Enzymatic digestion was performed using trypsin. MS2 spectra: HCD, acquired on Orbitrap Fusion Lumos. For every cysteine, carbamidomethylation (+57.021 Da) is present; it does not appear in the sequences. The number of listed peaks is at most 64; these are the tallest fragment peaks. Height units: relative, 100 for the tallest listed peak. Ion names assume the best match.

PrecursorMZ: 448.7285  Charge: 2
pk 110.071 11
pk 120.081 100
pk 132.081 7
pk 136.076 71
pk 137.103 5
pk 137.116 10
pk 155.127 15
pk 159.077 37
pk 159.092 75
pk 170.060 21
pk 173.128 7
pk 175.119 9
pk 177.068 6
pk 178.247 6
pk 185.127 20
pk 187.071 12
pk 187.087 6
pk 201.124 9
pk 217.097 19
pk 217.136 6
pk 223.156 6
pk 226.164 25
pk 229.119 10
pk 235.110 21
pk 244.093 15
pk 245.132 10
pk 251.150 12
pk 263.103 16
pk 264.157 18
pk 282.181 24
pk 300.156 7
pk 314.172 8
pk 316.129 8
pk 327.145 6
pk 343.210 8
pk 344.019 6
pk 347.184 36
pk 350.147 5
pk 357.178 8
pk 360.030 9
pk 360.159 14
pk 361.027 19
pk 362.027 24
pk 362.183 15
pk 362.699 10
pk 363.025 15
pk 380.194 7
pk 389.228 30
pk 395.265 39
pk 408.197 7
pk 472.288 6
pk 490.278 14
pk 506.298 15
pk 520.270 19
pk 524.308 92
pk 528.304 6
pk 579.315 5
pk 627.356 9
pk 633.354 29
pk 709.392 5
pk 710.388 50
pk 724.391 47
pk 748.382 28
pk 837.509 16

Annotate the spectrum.
185.127	y_1
282.181	y_2
395.265	y_3
524.308	y_4
710.388	y_5
187.071	b_2
506.298	y_4-H2O
347.184	y_5-NH3++
159.077	a_2
159.092	imm(W)

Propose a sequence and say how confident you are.
DAWEIPR(+10)
Match probability: 0.99

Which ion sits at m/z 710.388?
Identity of m/z 710.388: y_5 - the last 5 residues (WEIPR), charge 1+.

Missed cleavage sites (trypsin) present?
The peptide contains none.

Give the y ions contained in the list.
y1, y2, y3, y4 and y5.

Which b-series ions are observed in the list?
b2.